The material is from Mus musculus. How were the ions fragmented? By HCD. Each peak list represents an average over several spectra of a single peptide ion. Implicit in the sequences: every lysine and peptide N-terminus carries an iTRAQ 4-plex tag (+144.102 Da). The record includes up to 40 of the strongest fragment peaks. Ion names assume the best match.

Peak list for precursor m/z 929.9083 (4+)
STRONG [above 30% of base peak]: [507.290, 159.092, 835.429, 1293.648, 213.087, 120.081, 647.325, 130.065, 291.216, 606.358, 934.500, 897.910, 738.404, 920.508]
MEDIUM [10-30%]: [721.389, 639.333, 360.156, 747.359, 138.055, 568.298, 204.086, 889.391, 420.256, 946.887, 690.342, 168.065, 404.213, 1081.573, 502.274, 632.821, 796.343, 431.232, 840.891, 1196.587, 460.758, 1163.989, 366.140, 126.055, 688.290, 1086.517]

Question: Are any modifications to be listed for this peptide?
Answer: Yes, list phosphorylation on S8.

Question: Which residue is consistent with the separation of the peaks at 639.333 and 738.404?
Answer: The gap is 99.071, which matches valine (V), residue mass 99.068.

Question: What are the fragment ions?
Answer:
  120.081 imm(F)
  159.092 imm(W)
  213.087 DP internal
  291.216 y1
  360.156 PDF internal
  404.213 b8-H3PO4 2+
  420.256 y2
  431.232 b4
  460.758 b9-H3PO4 2+
  507.290 y3
  568.298 b5
  606.358 y4
  632.821 b12-H3PO4 2+
  639.333 b6
  647.325 y10 2+
  688.290 PDFVND internal
  690.342 b13-H3PO4 2+
  721.389 y5
  738.404 b7
  747.359 b15-H3PO4 2+
  796.343 b15 2+
  835.429 y6
  889.391 b17 2+
  897.910 b18-H3PO4 2+
  920.508 b9-H3PO4
  934.500 y7
  946.887 b18 2+
  1081.573 y8
  1196.587 y9
  1293.648 y10

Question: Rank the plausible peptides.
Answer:
1) ASAGHAVS[Phospho]ITQDDGGADDWETDPDFVNDVSEK (prob. 98%)